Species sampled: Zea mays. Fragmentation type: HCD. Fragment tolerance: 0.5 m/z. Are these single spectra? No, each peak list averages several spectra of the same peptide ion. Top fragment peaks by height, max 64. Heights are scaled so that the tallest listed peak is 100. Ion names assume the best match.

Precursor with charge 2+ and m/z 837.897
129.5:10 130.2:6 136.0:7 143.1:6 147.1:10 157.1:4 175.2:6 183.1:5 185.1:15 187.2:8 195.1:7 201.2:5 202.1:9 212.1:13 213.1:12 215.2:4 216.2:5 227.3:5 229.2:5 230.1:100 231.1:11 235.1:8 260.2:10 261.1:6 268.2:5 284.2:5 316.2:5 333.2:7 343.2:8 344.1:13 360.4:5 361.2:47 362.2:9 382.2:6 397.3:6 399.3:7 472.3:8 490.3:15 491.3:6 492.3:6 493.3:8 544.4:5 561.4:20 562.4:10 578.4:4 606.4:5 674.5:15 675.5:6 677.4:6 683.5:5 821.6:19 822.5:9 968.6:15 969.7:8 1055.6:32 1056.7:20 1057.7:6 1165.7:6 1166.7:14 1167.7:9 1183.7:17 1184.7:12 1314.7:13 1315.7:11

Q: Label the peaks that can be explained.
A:
- y1-NH3, 130.2
- y1, 147.1
- a2, 202.1
- b2-H2O, 212.1
- b2, 230.1
- y2, 260.2
- a3, 333.2
- b3-H2O, 343.2
- b3-NH3, 344.1
- b3, 361.2
- b3 13C, 362.2
- y4-H2O, 472.3
- y4, 490.3
- y4 13C, 491.3
- b4, 492.3
- y5-NH3, 544.4
- y5, 561.4
- y6, 674.5
- y6 13C, 675.5
- y7, 821.6
- y7 13C, 822.5
- y8, 968.6
- y8 13C, 969.7
- y9, 1055.6
- y9 13C, 1056.7
- y10-H2O, 1165.7
- y10-NH3, 1166.7
- y10-NH3 13C, 1167.7
- y10, 1183.7
- y10 13C, 1184.7
- y11, 1314.7
- y11 13C, 1315.7

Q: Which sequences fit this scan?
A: DNMMQSFFLAETLK [0.99]

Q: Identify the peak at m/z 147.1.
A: m/z: 147.1 | Ion: y1 | Description: the last residue (K), charge 1+

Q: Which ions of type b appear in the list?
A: b2, b3 and b4.

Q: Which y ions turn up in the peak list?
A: y1, y2, y4, y5, y6, y7, y8, y9, y10 and y11.

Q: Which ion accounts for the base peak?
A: The annotation at m/z 230.1 is b2, which stands for the first 2 residues (DN), charge 1+.